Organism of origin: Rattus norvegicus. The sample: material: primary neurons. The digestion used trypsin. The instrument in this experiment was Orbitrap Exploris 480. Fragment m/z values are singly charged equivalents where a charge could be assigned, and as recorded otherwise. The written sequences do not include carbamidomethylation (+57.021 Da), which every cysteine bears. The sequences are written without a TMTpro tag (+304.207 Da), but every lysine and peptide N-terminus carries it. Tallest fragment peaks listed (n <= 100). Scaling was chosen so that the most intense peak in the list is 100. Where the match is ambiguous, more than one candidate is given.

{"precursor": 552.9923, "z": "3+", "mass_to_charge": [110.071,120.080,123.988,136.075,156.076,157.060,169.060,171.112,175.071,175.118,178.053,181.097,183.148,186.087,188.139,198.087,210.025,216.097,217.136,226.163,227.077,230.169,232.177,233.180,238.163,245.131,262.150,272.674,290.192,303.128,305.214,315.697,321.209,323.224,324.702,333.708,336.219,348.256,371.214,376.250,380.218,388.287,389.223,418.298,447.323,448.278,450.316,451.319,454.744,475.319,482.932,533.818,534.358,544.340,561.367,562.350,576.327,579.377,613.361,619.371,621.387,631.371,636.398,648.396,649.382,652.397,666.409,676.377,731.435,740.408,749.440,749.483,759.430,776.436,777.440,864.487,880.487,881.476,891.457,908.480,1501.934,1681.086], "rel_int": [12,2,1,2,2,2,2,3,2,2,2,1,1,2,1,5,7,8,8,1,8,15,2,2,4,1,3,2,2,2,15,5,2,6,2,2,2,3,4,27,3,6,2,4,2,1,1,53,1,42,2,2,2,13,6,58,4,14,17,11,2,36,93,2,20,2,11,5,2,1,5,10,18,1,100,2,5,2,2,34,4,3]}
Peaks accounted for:
451.32 y1
226.16 y1²⁺
579.38 y2
290.19 y2²⁺
636.40 y3
749.48 y4
376.25 b1
475.32 b2
562.35 b3
649.38 b4
777.44 b5
908.48 b6
561.37 y2-H2O
619.37 y3-NH3
544.34 b3-H2O
631.37 b4-H2O
759.43 b5-H2O
891.46 b6-NH3
348.26 a1
447.32 a2
534.36 a3
621.39 a4
749.44 a5
880.49 a6
157.06 int. SS-H2O
171.11 int. IG
175.07 int. SS
186.09 int. GQ
198.09 int. SQ-H2O
216.10 int. SQ
217.14 int. MI-CO
245.13 int. MI
303.13 int. SSQ
305.21 whole tag
Candidate peptides:
1. AVSSQMIGQK [99%]
Chemical formula: C59[13C]14H127N15[15N]4O21S
Monoisotopic mass: 1655.9526 Da
Error: +1.5 ppm
Matched intensity: 77%
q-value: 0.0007